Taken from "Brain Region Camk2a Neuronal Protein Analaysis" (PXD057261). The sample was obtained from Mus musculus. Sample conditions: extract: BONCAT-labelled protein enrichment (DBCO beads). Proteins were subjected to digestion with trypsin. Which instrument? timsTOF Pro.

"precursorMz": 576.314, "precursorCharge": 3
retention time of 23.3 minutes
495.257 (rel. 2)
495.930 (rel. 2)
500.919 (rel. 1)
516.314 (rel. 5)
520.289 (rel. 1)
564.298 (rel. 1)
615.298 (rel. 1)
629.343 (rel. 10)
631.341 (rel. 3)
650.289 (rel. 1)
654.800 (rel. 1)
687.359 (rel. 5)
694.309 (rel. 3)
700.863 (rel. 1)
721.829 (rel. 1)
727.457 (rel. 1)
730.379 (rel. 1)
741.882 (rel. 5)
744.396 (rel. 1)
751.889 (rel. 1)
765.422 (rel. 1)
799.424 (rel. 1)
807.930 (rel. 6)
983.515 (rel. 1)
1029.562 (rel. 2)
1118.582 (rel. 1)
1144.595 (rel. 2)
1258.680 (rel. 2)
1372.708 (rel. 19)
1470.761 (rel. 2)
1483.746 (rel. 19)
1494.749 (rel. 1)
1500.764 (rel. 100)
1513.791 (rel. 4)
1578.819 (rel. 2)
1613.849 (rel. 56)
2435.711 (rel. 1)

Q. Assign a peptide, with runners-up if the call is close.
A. ILQDIDRELDLVER (99%)

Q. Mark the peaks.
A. [(516.314, "y4"), (631.341, "y5"), (1029.562, "y8"), (1144.595, "y9"), (629.343, "y10^2+"), (1372.708, "y11"), (1500.764, "y12"), (1613.849, "y13"), (983.515, "b8"), (1483.746, "y12-NH3"), (741.882, "y12-H2O^2+")]